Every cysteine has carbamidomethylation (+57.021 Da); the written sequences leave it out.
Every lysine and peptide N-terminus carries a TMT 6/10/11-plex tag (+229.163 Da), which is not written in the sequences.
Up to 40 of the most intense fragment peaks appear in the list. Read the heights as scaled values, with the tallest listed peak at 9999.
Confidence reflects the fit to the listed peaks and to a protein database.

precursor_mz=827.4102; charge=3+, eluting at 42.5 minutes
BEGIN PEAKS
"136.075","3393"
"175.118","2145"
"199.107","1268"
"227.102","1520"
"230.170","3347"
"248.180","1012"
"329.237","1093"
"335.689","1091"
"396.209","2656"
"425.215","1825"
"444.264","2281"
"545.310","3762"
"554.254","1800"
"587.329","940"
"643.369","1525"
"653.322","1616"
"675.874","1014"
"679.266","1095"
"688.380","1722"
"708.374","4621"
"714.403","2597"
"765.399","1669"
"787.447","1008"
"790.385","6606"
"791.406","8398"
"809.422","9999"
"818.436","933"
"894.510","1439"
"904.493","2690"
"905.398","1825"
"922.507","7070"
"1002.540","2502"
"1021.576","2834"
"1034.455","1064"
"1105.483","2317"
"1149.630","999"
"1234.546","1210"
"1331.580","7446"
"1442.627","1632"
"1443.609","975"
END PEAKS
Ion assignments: [(175.118, "y1"), (425.215, "y3"), (554.254, "y4"), (653.322, "y5"), (790.385, "y6"), (1034.455, "y8"), (1105.483, "y9"), (1331.580, "y11"), (329.237, "b1"), (444.264, "b2"), (545.310, "b3"), (708.374, "b4"), (809.422, "b5"), (922.507, "b6"), (1021.576, "b7"), (1149.630, "b8"), (1442.627, "y12-NH3"), (791.406, "b5-H2O"), (904.493, "b6-H2O"), (894.510, "a6"), (199.107, "int PE-CO"), (227.102, "int PE"), (679.266, "int PEAEDH"), (136.075, "immonium Y"), (230.170, "whole tag")]
Sequence: VDTYTLVQPEAEDHVESYR (99%)
Elemental formula: C106[13C]4H167N26[15N]O38
Precursor mass error: +0.7 ppm
Matched intensity: 78%
Backbone bonds with an ion: 15 of 18
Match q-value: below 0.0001
Neutral mass: 2479.209 Da
Order not shown by the fragments: P9-E10, E12-D13, S17-Y18

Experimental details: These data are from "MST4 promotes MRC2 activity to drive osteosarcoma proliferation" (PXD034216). Origin (species): Homo sapiens. The sample was digested using trypsin. For these measurements the instrument was Orbitrap Fusion and fragmentation was done by HCD.